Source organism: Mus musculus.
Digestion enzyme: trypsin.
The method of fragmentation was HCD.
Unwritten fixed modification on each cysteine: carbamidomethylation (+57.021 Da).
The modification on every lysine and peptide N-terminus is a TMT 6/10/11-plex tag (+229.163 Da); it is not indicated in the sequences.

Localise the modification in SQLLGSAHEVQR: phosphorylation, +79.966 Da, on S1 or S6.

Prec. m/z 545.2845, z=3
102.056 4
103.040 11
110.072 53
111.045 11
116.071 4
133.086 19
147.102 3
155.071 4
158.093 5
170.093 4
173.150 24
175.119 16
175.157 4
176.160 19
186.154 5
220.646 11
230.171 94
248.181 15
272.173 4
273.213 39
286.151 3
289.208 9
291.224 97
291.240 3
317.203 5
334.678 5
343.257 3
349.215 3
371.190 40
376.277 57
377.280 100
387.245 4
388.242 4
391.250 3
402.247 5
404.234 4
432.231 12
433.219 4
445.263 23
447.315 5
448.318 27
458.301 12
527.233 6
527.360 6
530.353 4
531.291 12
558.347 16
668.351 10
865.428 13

Answer: S6 (SQLLGS[Phospho]AHEVQR). Putting the modification on S6 matches b1 at 317.203, b2 at 445.263 and b3 at 558.347; putting it on S1 does not.

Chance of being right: 99%
Ions assigned: [(102.056, "immonium E"), (110.072, "immonium H"), (158.093, "y1-NH3"), (175.119, "y1"), (230.171, "intact tag"), (286.151, "y2-NH3"), (289.208, "a1"), (317.203, "b1"), (334.678, "y5 2+"), (402.247, "y3"), (433.219, "y8-H3PO4 2+"), (445.263, "b2"), (530.353, "a3"), (531.291, "y4"), (558.347, "b3"), (668.351, "y5"), (865.428, "y8-H3PO4")]